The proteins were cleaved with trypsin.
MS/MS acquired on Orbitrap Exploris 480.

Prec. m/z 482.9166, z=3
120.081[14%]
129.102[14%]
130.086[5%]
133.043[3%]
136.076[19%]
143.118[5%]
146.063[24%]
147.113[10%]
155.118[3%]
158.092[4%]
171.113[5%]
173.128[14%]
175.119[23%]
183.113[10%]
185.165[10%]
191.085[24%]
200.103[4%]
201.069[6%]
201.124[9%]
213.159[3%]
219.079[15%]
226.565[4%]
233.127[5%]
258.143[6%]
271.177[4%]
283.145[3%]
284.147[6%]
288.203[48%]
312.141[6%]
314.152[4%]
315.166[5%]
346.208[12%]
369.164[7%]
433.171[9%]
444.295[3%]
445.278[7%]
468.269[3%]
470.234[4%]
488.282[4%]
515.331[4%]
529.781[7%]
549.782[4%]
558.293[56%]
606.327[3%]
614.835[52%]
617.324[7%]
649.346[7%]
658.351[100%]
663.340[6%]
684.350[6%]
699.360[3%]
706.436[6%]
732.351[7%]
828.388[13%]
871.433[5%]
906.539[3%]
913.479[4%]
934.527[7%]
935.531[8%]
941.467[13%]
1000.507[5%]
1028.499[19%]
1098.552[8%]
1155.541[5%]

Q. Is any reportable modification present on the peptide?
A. None to report.

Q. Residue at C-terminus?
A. Arginine (R)

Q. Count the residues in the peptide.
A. The peptide is 13 residues long.

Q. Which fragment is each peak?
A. {"658.351": "y12^2", "558.293": "y10^2", "614.835": "y11^2", "288.203": "y2", "191.085": "a2", "175.119": "y1", "219.079": "b2", "173.128": "internal SL-28", "183.113": "internal SL-18", "201.124": "internal SL", "1098.552": "y10-17", "617.324": "y5", "649.346": "y12-18^2", "732.351": "y6", "529.781": "y9^2", "258.143": "internal SLG", "201.069": "b2-18", "143.118": "internal LG-28", "171.113": "internal LG", "315.166": "internal SLGG", "871.433": "y7-17", "488.282": "y4", "158.092": "y1-17", "314.152": "b3-18", "271.177": "y2-17", "549.782": "y10-17^2", "606.327": "y11-17^2"}

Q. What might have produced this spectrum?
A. MSLGGLRDEAEIR
How sure: near certain